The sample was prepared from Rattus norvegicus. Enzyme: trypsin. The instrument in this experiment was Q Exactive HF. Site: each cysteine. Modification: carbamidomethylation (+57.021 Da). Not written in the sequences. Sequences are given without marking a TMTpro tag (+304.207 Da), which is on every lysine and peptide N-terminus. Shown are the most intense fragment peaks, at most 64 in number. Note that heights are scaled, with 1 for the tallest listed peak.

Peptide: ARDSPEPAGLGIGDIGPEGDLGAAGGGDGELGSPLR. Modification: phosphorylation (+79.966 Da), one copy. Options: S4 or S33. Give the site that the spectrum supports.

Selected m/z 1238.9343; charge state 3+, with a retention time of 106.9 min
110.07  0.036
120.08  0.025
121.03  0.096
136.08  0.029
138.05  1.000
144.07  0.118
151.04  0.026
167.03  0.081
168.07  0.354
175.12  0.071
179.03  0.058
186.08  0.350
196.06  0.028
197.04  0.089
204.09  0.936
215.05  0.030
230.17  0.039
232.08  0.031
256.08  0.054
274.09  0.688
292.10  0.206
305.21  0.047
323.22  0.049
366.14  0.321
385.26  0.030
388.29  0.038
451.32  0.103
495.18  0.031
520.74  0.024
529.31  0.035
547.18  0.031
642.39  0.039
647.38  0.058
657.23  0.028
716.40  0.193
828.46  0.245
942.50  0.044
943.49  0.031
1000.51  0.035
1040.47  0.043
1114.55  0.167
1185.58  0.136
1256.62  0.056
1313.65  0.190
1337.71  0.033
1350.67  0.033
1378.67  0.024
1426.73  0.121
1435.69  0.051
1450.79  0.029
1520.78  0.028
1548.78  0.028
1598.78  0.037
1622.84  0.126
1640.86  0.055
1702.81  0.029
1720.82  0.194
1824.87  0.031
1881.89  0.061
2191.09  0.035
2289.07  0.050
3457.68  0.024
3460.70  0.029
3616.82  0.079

For y8+ at 828.46, y15+ at 1313.65 and b14+ at 1720.82, S4 gives a match and placement on S33 gives none. The modification is placed on S4, which gives ARDS[Phospho]PEPAGLGIGDIGPEGDLGAAGGGDGELGSPLR.

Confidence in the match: very strong, 99%
Annotated peaks: 175.12 y1+; 305.21 whole tag; 385.26 y3+; 520.74 b6++; 529.31 y5+; 642.39 y6+; 647.38 b3+; 716.40 b4-H3PO4+; 828.46 y8+; 942.50 b6-H3PO4+; 943.49 y9+; 1000.51 y10+; 1040.47 b6+; 1114.55 y12+; 1185.58 y13+; 1256.62 y14+; 1313.65 y15+; 1337.71 b11-H3PO4+; 1350.67 a10+; 1378.67 b10+; 1426.73 y16+; 1435.69 b11+; 1450.79 b12-H3PO4+; 1520.78 a12+; 1548.78 b12+; 1598.78 y18+; 1622.84 b14-H3PO4+; 1702.81 b14-H2O+; 1720.82 b14+; 1824.87 y20+; 1881.89 y21+; 2191.09 b20-H3PO4+; 2289.07 b20+